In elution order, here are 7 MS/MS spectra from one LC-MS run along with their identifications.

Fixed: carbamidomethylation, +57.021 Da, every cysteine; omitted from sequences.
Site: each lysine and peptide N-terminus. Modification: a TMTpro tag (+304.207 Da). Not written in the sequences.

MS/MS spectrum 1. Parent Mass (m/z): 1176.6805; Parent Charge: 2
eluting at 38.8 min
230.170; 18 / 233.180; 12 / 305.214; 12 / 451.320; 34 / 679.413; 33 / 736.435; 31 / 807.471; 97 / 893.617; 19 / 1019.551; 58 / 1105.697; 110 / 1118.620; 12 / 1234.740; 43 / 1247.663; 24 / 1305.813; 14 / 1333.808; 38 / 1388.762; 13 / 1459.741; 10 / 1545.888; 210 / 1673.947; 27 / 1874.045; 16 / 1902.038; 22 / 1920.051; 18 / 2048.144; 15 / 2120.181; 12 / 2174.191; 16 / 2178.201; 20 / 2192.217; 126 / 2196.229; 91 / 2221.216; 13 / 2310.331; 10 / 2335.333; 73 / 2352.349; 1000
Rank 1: KRPDEVPDAGPMK [99%]
Precursor mass error: +0.5 ppm
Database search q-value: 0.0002
Measured neutral mass: 2351.346 Da
Annotation:
230.170; 18 <none> / 233.180; 12 <none> / 305.214; 12 <whole tag> / 451.320; 34 <y1> / 679.413; 33 <y3> / 736.435; 31 <y4> / 807.471; 97 <y5> / 893.617; 19 <b2> / 1019.551; 58 <y7> / 1105.697; 110 <b4> / 1118.620; 12 <y8> / 1234.740; 43 <b5> / 1247.663; 24 <y9> / 1305.813; 14 <a6> / 1333.808; 38 <b6> / 1388.762; 13 <none> / 1459.741; 10 <y11> / 1545.888; 210 <b8> / 1673.947; 27 <b10> / 1874.045; 16 <a12> / 1902.038; 22 <b12> / 1920.051; 18 <none> / 2048.144; 15 <none> / 2120.181; 12 <none> / 2174.191; 16 <none> / 2178.201; 20 <none> / 2192.217; 126 <none> / 2196.229; 91 <none> / 2221.216; 13 <none> / 2310.331; 10 <none> / 2335.333; 73 <none> / 2352.349; 1000 <parent>

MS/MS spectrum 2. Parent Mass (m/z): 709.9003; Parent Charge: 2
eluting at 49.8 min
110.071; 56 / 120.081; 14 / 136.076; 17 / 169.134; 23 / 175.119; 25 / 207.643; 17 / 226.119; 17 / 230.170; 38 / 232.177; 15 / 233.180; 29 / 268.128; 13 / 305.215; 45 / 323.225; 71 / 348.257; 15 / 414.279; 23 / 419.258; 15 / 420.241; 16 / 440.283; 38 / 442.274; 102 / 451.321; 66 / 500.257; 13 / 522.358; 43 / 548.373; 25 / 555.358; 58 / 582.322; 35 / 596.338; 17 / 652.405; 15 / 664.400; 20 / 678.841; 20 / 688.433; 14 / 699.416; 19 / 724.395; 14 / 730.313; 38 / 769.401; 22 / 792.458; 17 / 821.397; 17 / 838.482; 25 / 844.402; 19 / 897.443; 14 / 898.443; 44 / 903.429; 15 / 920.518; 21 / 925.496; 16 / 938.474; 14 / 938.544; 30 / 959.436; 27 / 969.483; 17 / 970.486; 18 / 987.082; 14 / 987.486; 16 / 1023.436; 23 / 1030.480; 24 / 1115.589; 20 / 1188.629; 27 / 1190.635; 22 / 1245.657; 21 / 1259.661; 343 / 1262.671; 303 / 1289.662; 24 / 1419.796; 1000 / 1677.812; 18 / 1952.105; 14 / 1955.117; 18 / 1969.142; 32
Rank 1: GGYWEAK [90%]
Precursor mass error: +0.7 ppm
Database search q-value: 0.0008
Measured neutral mass: 1417.786 Da
Annotation:
110.071; 56 <none> / 120.081; 14 <none> / 136.076; 17 <imm(Y)> / 169.134; 23 <none> / 175.119; 25 <none> / 207.643; 17 <none> / 226.119; 17 <none> / 230.170; 38 <none> / 232.177; 15 <none> / 233.180; 29 <none> / 268.128; 13 <none> / 305.215; 45 <whole tag> / 323.225; 71 <none> / 348.257; 15 <none> / 414.279; 23 <none> / 419.258; 15 <b2> / 420.241; 16 <none> / 440.283; 38 <none> / 442.274; 102 <none> / 451.321; 66 <y1> / 500.257; 13 <none> / 522.358; 43 <y2> / 548.373; 25 <none> / 555.358; 58 <none> / 582.322; 35 <b3> / 596.338; 17 <none> / 652.405; 15 <none> / 664.400; 20 <none> / 678.841; 20 <none> / 688.433; 14 <none> / 699.416; 19 <none> / 724.395; 14 <none> / 730.313; 38 <none> / 769.401; 22 <none> / 792.458; 17 <none> / 821.397; 17 <none> / 838.482; 25 <none> / 844.402; 19 <none> / 897.443; 14 <b5> / 898.443; 44 <none> / 903.429; 15 <none> / 920.518; 21 <none> / 925.496; 16 <none> / 938.474; 14 <none> / 938.544; 30 <none> / 959.436; 27 <none> / 969.483; 17 <none> / 970.486; 18 <none> / 987.082; 14 <none> / 987.486; 16 <none> / 1023.436; 23 <none> / 1030.480; 24 <none> / 1115.589; 20 <none> / 1188.629; 27 <none> / 1190.635; 22 <none> / 1245.657; 21 <none> / 1259.661; 343 <none> / 1262.671; 303 <none> / 1289.662; 24 <none> / 1419.796; 1000 <none> / 1677.812; 18 <none> / 1952.105; 14 <none> / 1955.117; 18 <none> / 1969.142; 32 <none>

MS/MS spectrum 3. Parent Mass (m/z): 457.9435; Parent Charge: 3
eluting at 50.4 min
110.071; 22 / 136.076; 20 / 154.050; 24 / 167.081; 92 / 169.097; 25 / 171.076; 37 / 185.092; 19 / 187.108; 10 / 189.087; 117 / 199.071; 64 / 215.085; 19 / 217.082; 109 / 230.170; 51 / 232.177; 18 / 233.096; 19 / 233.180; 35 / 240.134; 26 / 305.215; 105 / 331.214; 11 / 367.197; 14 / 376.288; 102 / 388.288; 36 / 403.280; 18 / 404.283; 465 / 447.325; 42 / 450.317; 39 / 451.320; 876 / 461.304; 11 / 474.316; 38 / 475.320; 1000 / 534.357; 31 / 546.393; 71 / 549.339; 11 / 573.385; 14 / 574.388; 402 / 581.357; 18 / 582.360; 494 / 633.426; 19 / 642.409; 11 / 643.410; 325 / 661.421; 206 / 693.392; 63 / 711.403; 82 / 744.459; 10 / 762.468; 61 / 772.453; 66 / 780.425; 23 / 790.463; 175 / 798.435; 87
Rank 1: VAVSEMK [99%]
Precursor mass error: -0.1 ppm
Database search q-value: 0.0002
Measured neutral mass: 1370.809 Da
Annotation:
110.071; 22 <none> / 136.076; 20 <none> / 154.050; 24 <none> / 167.081; 92 <none> / 169.097; 25 <int VS-H2O> / 171.076; 37 <none> / 185.092; 19 <none> / 187.108; 10 <int VS> / 189.087; 117 <int SE-CO> / 199.071; 64 <int SE-H2O> / 215.085; 19 <none> / 217.082; 109 <int SE> / 230.170; 51 <none> / 232.177; 18 <none> / 233.096; 19 <none> / 233.180; 35 <none> / 240.134; 26 <none> / 305.215; 105 <whole tag> / 331.214; 11 <none> / 367.197; 14 <none> / 376.288; 102 <a1> / 388.288; 36 <none> / 403.280; 18 <none> / 404.283; 465 <b1> / 447.325; 42 <a2> / 450.317; 39 <none> / 451.320; 876 <y1> / 461.304; 11 <none> / 474.316; 38 <none> / 475.320; 1000 <b2> / 534.357; 31 <none> / 546.393; 71 <a3> / 549.339; 11 <none> / 573.385; 14 <none> / 574.388; 402 <b3> / 581.357; 18 <none> / 582.360; 494 <y2> / 633.426; 19 <a4> / 642.409; 11 <none> / 643.410; 325 <b4-H2O> / 661.421; 206 <b4> / 693.392; 63 <y3-H2O> / 711.403; 82 <y3> / 744.459; 10 <none> / 762.468; 61 <a5> / 772.453; 66 <b5-H2O> / 780.425; 23 <y4-H2O> / 790.463; 175 <b5> / 798.435; 87 <y4>

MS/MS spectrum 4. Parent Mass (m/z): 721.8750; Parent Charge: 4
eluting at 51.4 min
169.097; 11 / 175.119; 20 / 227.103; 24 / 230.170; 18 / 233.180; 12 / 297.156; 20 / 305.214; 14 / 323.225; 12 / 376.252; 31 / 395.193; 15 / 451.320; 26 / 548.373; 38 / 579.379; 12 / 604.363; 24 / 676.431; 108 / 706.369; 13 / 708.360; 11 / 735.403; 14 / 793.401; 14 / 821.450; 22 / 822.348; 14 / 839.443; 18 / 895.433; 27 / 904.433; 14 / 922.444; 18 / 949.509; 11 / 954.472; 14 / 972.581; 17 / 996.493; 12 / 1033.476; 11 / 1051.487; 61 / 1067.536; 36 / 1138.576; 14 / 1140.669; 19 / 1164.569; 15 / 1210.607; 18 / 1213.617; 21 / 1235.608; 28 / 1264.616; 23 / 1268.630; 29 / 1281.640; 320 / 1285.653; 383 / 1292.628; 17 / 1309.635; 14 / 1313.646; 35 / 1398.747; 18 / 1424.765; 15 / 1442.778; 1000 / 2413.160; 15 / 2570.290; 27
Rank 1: EQSGSEELAGPEPEPAPAQPQK [90%]
Precursor mass error: -1.3 ppm
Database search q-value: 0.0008
Measured neutral mass: 2883.471 Da
Annotation:
169.097; 11 <none> / 175.119; 20 <none> / 227.103; 24 <none> / 230.170; 18 <none> / 233.180; 12 <none> / 297.156; 20 <none> / 305.214; 14 <whole tag> / 323.225; 12 <none> / 376.252; 31 <none> / 395.193; 15 <none> / 451.320; 26 <y1> / 548.373; 38 <none> / 579.379; 12 <y2> / 604.363; 24 <none> / 676.431; 108 <y3> / 706.369; 13 <b4> / 708.360; 11 <none> / 735.403; 14 <none> / 793.401; 14 <b5> / 821.450; 22 <none> / 822.348; 14 <none> / 839.443; 18 <none> / 895.433; 27 <none> / 904.433; 14 <b6-H2O> / 922.444; 18 <b6> / 949.509; 11 <none> / 954.472; 14 <none> / 972.581; 17 <y6> / 996.493; 12 <none> / 1033.476; 11 <b7-H2O> / 1051.487; 61 <b7> / 1067.536; 36 <none> / 1138.576; 14 <none> / 1140.669; 19 <y8> / 1164.569; 15 <b8> / 1210.607; 18 <none> / 1213.617; 21 <none> / 1235.608; 28 <b9> / 1264.616; 23 <none> / 1268.630; 29 <none> / 1281.640; 320 <none> / 1285.653; 383 <none> / 1292.628; 17 <b10> / 1309.635; 14 <none> / 1313.646; 35 <none> / 1398.747; 18 <none> / 1424.765; 15 <none> / 1442.778; 1000 <none> / 2413.160; 15 <none> / 2570.290; 27 <none>

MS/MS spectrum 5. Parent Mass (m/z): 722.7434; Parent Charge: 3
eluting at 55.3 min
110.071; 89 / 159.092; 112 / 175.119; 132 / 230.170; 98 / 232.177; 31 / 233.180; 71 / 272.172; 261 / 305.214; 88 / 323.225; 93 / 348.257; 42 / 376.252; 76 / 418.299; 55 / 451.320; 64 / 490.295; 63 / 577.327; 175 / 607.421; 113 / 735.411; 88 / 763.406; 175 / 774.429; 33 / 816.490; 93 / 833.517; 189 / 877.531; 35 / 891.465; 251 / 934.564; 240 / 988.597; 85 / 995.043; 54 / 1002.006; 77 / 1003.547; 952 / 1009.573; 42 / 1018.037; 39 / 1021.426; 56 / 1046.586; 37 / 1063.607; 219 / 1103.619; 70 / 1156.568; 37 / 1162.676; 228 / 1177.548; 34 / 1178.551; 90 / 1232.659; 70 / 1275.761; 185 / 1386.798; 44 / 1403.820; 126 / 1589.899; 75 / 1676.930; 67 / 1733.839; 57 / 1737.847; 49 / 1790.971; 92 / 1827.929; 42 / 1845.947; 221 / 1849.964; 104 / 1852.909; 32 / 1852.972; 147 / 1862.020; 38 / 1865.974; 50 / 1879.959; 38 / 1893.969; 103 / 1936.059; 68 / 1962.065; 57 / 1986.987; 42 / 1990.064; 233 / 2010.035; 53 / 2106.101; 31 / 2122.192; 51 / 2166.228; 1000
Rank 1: ANSWQLVETPEKR [99%]
Precursor mass error: -0.3 ppm
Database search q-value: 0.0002
Measured neutral mass: 2165.208 Da
Annotation:
110.071; 89 <none> / 159.092; 112 <imm(W)> / 175.119; 132 <y1> / 230.170; 98 <none> / 232.177; 31 <none> / 233.180; 71 <none> / 272.172; 261 <none> / 305.214; 88 <whole tag> / 323.225; 93 <none> / 348.257; 42 <a1> / 376.252; 76 <b1> / 418.299; 55 <none> / 451.320; 64 <none> / 490.295; 63 <b2> / 577.327; 175 <b3> / 607.421; 113 <y2> / 735.411; 88 <a4> / 763.406; 175 <b4> / 774.429; 33 <none> / 816.490; 93 <y4-NH3> / 833.517; 189 <y4> / 877.531; 35 <none> / 891.465; 251 <b5> / 934.564; 240 <y5> / 988.597; 85 <none> / 995.043; 54 <none> / 1002.006; 77 <none> / 1003.547; 952 <none> / 1009.573; 42 <none> / 1018.037; 39 <none> / 1021.426; 56 <none> / 1046.586; 37 <y6-NH3> / 1063.607; 219 <y6> / 1103.619; 70 <b7> / 1156.568; 37 <none> / 1162.676; 228 <y7> / 1177.548; 34 <none> / 1178.551; 90 <none> / 1232.659; 70 <b8> / 1275.761; 185 <y8> / 1386.798; 44 <y9-NH3> / 1403.820; 126 <y9> / 1589.899; 75 <y10> / 1676.930; 67 <y11> / 1733.839; 57 <none> / 1737.847; 49 <none> / 1790.971; 92 <y12> / 1827.929; 42 <none> / 1845.947; 221 <none> / 1849.964; 104 <none> / 1852.909; 32 <none> / 1852.972; 147 <none> / 1862.020; 38 <none> / 1865.974; 50 <none> / 1879.959; 38 <none> / 1893.969; 103 <none> / 1936.059; 68 <none> / 1962.065; 57 <none> / 1986.987; 42 <none> / 1990.064; 233 <none> / 2010.035; 53 <none> / 2106.101; 31 <none> / 2122.192; 51 <none> / 2166.228; 1000 <parent>

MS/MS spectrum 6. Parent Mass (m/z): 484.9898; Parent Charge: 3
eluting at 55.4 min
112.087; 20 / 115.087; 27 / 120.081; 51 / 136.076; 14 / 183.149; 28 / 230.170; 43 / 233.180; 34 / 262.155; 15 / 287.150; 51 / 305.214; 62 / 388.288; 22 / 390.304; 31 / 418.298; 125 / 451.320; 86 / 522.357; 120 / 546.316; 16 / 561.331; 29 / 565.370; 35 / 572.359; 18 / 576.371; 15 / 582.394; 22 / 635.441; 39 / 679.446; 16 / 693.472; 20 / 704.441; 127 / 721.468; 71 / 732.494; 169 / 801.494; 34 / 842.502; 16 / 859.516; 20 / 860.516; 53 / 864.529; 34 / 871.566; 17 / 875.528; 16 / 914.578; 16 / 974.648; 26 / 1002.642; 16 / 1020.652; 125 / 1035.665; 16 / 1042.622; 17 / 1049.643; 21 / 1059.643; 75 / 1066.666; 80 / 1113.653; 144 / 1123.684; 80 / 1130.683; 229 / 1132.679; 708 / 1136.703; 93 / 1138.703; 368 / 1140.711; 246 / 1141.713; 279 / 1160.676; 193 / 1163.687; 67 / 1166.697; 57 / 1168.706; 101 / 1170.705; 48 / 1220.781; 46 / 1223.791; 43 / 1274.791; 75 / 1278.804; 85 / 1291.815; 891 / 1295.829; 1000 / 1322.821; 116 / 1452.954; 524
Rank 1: IFRPLAK [90%]
Precursor mass error: +0.2 ppm
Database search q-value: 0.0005
Measured neutral mass: 1451.948 Da
Annotation:
112.087; 20 <imm(R-NH3)> / 115.087; 27 <none> / 120.081; 51 <imm(F)> / 136.076; 14 <none> / 183.149; 28 <none> / 230.170; 43 <none> / 233.180; 34 <none> / 262.155; 15 <none> / 287.150; 51 <none> / 305.214; 62 <whole tag> / 388.288; 22 <none> / 390.304; 31 <a1> / 418.298; 125 <b1> / 451.320; 86 <y1> / 522.357; 120 <y2> / 546.316; 16 <none> / 561.331; 29 <none> / 565.370; 35 <b2> / 572.359; 18 <none> / 576.371; 15 <none> / 582.394; 22 <none> / 635.441; 39 <y3> / 679.446; 16 <none> / 693.472; 20 <a3> / 704.441; 127 <b3-NH3> / 721.468; 71 <b3> / 732.494; 169 <y4> / 801.494; 34 <b4-NH3> / 842.502; 16 <none> / 859.516; 20 <none> / 860.516; 53 <none> / 864.529; 34 <none> / 871.566; 17 <y5-NH3> / 875.528; 16 <none> / 914.578; 16 <b5-NH3> / 974.648; 26 <a6> / 1002.642; 16 <b6> / 1020.652; 125 <none> / 1035.665; 16 <y6> / 1042.622; 17 <none> / 1049.643; 21 <none> / 1059.643; 75 <none> / 1066.666; 80 <none> / 1113.653; 144 <none> / 1123.684; 80 <none> / 1130.683; 229 <none> / 1132.679; 708 <none> / 1136.703; 93 <none> / 1138.703; 368 <none> / 1140.711; 246 <none> / 1141.713; 279 <none> / 1160.676; 193 <none> / 1163.687; 67 <none> / 1166.697; 57 <none> / 1168.706; 101 <none> / 1170.705; 48 <none> / 1220.781; 46 <none> / 1223.791; 43 <none> / 1274.791; 75 <none> / 1278.804; 85 <none> / 1291.815; 891 <none> / 1295.829; 1000 <none> / 1322.821; 116 <none> / 1452.954; 524 <parent>

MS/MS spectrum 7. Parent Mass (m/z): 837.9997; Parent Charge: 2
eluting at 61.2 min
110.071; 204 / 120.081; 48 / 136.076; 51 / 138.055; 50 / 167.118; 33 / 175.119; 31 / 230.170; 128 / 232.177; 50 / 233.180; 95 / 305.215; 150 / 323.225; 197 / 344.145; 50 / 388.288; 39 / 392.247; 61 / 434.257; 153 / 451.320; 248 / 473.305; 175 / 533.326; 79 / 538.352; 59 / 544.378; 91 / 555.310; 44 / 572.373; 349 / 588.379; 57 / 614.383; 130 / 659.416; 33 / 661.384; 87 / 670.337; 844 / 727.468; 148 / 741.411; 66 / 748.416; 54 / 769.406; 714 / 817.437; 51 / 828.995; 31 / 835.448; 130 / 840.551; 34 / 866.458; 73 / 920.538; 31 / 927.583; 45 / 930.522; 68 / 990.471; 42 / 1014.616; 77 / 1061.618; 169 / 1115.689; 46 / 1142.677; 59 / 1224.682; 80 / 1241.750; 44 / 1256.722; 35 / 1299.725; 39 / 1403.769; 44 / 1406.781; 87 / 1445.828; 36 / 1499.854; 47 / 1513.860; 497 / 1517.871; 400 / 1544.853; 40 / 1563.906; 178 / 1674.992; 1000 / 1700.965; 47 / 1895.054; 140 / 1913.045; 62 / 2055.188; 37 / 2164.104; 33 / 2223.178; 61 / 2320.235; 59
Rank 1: EVQSSILYK [99%]
Precursor mass error: -0.0 ppm
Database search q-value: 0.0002
Measured neutral mass: 1673.985 Da
Annotation:
110.071; 204 <none> / 120.081; 48 <none> / 136.076; 51 <imm(Y)> / 138.055; 50 <none> / 167.118; 33 <none> / 175.119; 31 <none> / 230.170; 128 <none> / 232.177; 50 <none> / 233.180; 95 <none> / 305.215; 150 <whole tag> / 323.225; 197 <none> / 344.145; 50 <none> / 388.288; 39 <none> / 392.247; 61 <none> / 434.257; 153 <b1> / 451.320; 248 <y1> / 473.305; 175 <none> / 533.326; 79 <b2> / 538.352; 59 <none> / 544.378; 91 <none> / 555.310; 44 <none> / 572.373; 349 <none> / 588.379; 57 <none> / 614.383; 130 <y2> / 659.416; 33 <none> / 661.384; 87 <b3> / 670.337; 844 <none> / 727.468; 148 <y3> / 741.411; 66 <none> / 748.416; 54 <b4> / 769.406; 714 <none> / 817.437; 51 <b5-H2O> / 828.995; 31 <parent-H2O(2+)> / 835.448; 130 <b5> / 840.551; 34 <y4> / 866.458; 73 <none> / 920.538; 31 <none> / 927.583; 45 <y5> / 930.522; 68 <b6-H2O> / 990.471; 42 <none> / 1014.616; 77 <y6> / 1061.618; 169 <b7> / 1115.689; 46 <none> / 1142.677; 59 <y7> / 1224.682; 80 <b8> / 1241.750; 44 <y8> / 1256.722; 35 <none> / 1299.725; 39 <none> / 1403.769; 44 <none> / 1406.781; 87 <none> / 1445.828; 36 <none> / 1499.854; 47 <none> / 1513.860; 497 <none> / 1517.871; 400 <none> / 1544.853; 40 <none> / 1563.906; 178 <none> / 1674.992; 1000 <parent> / 1700.965; 47 <none> / 1895.054; 140 <none> / 1913.045; 62 <none> / 2055.188; 37 <none> / 2164.104; 33 <none> / 2223.178; 61 <none> / 2320.235; 59 <none>

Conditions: organism=Rattus norvegicus. Sample conditions: material: hippocampus; time: aged (70 weeks old at start); tmt mix: ethanol gavage and water gavage rats; fraction: 6. The peptides result from digestion with trypsin. Mass spectrometer used: Q Exactive HF.